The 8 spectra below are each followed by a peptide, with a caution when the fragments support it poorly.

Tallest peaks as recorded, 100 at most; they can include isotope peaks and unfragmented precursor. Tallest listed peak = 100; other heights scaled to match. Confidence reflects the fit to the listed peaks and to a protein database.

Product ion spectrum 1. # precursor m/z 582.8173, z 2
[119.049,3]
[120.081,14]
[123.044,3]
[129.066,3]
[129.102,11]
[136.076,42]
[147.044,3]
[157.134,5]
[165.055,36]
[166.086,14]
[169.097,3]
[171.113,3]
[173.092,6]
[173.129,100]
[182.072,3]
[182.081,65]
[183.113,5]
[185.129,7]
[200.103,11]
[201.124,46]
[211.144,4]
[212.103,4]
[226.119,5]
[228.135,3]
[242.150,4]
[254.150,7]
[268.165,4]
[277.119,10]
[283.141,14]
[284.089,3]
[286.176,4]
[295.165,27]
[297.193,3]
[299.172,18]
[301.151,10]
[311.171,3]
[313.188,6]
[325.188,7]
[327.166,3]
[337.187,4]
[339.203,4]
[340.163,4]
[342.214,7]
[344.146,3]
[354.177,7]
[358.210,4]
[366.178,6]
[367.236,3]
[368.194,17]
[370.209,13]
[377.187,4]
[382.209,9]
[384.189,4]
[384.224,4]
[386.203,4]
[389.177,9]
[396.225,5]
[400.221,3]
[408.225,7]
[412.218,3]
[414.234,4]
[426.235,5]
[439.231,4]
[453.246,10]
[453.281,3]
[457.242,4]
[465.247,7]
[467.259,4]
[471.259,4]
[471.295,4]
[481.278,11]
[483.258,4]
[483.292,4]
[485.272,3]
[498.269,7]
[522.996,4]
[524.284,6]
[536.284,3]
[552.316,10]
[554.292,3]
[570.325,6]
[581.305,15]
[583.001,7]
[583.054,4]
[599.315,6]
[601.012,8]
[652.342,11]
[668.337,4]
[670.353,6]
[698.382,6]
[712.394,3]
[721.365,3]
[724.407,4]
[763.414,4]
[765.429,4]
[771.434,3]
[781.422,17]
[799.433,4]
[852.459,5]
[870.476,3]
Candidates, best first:
1) SIAGGIAQTALY: high, 99%
What each peak is: 129.066 int AG, 136.076 imm. Y, 157.134 int IA-CO, 171.113 int GI, 173.092 int TA, 173.129 a2, 182.081 y1, 183.113 b2-H2O, 185.129 int IA, 200.103 int AQ, 201.124 b2, 228.135 int GGI, 242.150 int IAG, 254.150 b3-H2O, 268.165 int TAL-H2O, 283.141 int AQT-H2O, 286.176 int TAL, 295.165 y2, 299.172 int IAGG, 301.151 int AQT, 311.171 b4-H2O, 313.188 int IAQ, 358.210 a5, 368.194 b5-H2O, 370.209 int GIAQ, 386.203 b5, 414.234 int IAQT, 481.278 b6-H2O, 552.316 b7-H2O, 570.325 b7, 698.382 b8, 771.434 a9, 781.422 b9-H2O, 799.433 b9, 852.459 b10-H2O, 870.476 b10

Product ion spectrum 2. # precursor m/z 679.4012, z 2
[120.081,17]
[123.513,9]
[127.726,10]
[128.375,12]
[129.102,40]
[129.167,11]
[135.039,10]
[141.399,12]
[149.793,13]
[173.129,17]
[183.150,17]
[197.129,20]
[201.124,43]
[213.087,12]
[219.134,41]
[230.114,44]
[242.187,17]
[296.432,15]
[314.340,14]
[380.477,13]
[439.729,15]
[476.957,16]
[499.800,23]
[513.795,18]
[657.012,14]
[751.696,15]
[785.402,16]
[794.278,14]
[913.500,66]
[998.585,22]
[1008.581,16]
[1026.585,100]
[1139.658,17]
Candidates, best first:
1) KLKEDLGEIISL: fairly high, 90%
What each peak is: 201.124 y2-H2O, 219.134 y2, 242.187 b2, 513.795 b9^2, 913.500 b8, 998.585 a9, 1008.581 b9-H2O, 1026.585 b9, 1139.658 b10

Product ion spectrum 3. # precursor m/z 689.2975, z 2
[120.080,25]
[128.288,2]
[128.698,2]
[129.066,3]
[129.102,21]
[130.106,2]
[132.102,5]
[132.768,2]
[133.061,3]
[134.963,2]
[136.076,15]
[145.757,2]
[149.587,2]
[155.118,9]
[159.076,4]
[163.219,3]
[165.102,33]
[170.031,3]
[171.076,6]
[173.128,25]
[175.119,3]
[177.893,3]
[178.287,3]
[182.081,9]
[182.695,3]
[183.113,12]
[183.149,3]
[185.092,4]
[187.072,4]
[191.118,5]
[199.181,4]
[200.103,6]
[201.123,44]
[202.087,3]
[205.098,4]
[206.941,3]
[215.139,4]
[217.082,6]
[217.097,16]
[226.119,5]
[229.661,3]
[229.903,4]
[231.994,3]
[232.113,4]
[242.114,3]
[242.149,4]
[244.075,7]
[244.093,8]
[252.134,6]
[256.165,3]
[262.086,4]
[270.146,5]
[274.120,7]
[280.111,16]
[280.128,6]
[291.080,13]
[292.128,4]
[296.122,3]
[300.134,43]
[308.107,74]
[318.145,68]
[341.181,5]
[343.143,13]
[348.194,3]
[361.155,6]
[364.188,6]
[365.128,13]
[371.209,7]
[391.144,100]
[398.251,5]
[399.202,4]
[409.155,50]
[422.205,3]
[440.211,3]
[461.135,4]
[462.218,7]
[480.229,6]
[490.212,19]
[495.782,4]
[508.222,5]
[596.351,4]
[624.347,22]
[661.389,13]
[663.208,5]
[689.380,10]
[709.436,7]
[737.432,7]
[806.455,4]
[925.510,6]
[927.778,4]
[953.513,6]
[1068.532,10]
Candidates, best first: none found

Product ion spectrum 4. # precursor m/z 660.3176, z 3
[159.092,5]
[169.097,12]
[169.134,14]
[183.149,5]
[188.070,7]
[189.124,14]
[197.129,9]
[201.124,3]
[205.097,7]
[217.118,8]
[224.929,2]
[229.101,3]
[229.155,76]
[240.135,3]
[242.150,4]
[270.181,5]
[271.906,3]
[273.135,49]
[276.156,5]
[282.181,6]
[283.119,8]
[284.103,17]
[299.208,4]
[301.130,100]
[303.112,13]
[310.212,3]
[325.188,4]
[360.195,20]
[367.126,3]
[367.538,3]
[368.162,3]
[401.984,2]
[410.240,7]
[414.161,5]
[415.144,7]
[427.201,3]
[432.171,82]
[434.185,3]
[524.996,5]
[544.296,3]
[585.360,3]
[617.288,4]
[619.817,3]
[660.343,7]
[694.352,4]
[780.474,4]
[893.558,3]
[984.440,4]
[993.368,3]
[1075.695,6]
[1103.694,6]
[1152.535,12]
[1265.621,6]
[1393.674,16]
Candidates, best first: no peptide assigned

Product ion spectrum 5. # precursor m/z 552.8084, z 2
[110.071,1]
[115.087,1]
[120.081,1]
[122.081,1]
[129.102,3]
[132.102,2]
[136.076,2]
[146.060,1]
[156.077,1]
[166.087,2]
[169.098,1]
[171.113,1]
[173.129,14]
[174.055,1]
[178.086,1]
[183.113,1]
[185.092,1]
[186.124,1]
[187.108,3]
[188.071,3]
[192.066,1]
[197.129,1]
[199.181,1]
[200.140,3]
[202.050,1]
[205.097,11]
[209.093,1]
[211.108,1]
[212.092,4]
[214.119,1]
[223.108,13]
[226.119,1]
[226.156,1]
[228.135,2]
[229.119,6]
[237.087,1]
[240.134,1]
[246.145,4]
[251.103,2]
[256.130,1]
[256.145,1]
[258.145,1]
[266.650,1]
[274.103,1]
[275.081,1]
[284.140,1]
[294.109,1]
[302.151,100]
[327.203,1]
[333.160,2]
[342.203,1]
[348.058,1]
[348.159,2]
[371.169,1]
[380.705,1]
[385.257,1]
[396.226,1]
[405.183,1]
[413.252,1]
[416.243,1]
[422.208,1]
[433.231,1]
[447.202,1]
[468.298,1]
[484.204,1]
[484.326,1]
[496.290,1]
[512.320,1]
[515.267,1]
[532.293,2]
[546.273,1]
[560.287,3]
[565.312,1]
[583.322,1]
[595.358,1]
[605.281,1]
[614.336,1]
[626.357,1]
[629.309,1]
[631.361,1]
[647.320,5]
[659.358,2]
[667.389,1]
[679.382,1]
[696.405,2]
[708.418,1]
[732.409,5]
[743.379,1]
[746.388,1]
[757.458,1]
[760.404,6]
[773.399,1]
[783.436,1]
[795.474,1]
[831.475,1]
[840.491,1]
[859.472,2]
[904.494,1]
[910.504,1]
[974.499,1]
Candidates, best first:
1) SLM[+15.9949]GKNIVNL: fairly high, 95%
What each peak is: 132.102 y1, 173.129 a2, 183.113 b2-H2O, 228.135 y2-H2O, 229.119 y2-NH3, 246.145 y2, 327.203 y3-H2O, 348.159 b3, 380.705 b7^2, 405.183 b4, 515.267 b5-H2O, 583.322 b6-CH4SO, 629.309 b6-H2O, 647.320 b6, 696.405 b7-CH4SO, 732.409 a7, 743.379 b7-NH3, 757.458 y7, 760.404 b7, 795.474 b8-CH4SO, 831.475 a8, 840.491 y8-CH4SO, 859.472 b8, 904.494 y8

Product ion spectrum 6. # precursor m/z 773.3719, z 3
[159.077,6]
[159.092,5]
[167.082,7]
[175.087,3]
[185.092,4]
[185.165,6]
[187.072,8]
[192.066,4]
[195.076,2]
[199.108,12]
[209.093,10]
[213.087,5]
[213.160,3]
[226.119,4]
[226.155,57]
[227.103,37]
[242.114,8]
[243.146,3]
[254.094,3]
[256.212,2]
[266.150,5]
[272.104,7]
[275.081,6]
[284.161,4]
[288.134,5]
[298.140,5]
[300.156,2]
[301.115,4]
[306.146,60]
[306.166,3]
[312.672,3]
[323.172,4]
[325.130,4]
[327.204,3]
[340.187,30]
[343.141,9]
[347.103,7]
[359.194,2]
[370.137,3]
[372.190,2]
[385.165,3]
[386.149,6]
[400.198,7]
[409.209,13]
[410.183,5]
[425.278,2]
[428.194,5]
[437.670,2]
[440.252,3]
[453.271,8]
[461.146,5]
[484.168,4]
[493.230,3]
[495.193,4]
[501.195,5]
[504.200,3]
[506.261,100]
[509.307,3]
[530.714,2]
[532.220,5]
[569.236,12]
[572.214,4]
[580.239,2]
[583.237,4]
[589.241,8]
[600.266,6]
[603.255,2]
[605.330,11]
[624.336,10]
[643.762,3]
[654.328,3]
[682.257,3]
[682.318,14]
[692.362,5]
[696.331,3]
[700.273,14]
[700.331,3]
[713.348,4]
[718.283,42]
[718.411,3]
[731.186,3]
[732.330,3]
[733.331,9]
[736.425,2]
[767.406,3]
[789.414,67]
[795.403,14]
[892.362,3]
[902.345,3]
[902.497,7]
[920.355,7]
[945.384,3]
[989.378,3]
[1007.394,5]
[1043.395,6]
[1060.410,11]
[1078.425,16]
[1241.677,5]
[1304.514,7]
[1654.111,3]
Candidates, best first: unidentified

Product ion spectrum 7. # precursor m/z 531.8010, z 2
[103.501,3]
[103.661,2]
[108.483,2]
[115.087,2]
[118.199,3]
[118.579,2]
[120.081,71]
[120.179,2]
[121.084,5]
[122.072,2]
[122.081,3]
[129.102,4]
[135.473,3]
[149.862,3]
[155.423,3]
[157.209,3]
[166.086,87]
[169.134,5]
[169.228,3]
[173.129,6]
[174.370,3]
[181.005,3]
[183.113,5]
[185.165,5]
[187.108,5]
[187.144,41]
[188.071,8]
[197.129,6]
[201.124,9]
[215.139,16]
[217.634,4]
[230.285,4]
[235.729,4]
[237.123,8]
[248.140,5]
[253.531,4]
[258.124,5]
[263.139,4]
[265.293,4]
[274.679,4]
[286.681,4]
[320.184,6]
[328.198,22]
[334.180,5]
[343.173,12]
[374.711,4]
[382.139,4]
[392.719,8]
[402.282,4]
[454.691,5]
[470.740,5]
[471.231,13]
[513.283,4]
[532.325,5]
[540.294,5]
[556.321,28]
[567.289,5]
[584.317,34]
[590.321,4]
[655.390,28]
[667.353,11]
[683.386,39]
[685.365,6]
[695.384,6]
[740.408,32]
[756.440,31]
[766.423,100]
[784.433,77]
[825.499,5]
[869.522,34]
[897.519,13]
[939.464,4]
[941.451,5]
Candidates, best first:
1) ADRQLVTIF: fairly high, 95%
What each peak is: 120.081 imm. F, 121.084 imm. F 13C, 166.086 y1, 173.129 int VT-CO, 183.113 int VT-H2O, 187.144 int TI-CO, 197.129 int TI-H2O, 201.124 int VT, 215.139 int TI, 343.173 b3, 392.719 b7^2, 471.231 b4, 513.283 int DRQL, 556.321 a5, 567.289 b5-NH3, 584.317 b5, 655.390 a6, 683.386 b6, 756.440 a7, 766.423 b7-H2O, 784.433 b7, 869.522 a8, 897.519 b8

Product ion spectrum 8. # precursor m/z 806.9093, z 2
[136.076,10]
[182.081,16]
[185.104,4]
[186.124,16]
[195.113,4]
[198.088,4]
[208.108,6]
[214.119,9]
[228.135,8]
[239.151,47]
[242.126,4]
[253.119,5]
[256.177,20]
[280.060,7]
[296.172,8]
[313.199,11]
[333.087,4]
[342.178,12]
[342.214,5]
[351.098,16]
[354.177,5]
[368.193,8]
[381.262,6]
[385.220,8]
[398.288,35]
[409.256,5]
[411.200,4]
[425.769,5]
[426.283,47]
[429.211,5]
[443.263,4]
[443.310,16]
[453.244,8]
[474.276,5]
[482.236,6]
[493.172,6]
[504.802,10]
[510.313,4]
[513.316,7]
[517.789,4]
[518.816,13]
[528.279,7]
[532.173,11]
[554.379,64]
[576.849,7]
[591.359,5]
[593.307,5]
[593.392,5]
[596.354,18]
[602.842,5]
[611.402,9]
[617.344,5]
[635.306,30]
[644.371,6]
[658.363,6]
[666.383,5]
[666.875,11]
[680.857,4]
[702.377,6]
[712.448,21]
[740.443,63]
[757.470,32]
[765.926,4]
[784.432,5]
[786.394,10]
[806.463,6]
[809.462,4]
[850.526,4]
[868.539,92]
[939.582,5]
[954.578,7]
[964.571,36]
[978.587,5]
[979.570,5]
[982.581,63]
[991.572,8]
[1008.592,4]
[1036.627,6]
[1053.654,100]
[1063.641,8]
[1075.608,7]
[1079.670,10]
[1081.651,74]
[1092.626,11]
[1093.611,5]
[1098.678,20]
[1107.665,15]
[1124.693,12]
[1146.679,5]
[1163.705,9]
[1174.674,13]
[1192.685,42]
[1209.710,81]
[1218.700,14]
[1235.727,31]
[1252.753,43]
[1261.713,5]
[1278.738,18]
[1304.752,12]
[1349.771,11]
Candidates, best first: unknown

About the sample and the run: This one is from Caenorhabditis elegans. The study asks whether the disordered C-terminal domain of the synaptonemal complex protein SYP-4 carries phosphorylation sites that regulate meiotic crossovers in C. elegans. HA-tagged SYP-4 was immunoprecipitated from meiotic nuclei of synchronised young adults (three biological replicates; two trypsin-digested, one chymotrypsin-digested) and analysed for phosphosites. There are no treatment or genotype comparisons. The protease here was chymotrypsin.